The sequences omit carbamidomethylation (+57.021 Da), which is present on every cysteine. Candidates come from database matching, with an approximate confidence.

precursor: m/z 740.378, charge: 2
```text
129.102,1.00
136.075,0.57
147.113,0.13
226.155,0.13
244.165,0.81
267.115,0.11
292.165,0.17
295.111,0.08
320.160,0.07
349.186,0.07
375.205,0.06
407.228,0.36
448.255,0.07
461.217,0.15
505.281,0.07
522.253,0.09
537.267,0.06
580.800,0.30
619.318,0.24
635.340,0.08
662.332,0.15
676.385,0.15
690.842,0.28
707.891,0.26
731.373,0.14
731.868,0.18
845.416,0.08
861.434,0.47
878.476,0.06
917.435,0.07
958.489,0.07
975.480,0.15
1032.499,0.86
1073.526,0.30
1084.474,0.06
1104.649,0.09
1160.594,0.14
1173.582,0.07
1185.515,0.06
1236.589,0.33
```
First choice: VGYKGNPELDYPK
Conf.: confident, 99%
Competing matches: none
Modified residues: none
Formula: C68H102N16O21
Calculated mass: 1478.7405 Da
Share of listed intensity explained: 86%
Cleavages seen: 11 of 12
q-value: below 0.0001
Measured neutral mass: 1478.741 Da
Interpreted peaks: 129.102: a2; 136.075: Y immonium; 147.113: y1; 226.155: y2-H2O; 244.165: y2; 292.165: a3; 320.160: b3; 349.186: int. GYK; 407.228: y3; 448.255: b4; 505.281: b5; 522.253: y4; 537.267: b10(2+); 580.800: y10(2+); 619.318: b6; 635.340: y5; 662.332: y11(2+); 690.842: y12(2+); 731.373: precursor-H2O(2+); 731.868: precursor-NH3(2+); 845.416: b8; 861.434: y7; 958.489: b9; 975.480: y8; 1032.499: y9; 1073.526: b10; 1160.594: y10; 1236.589: b11

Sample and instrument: Enzymatic digestion was performed using trypsin. How were the spectra acquired? On Orbitrap Exploris 480, using HCD.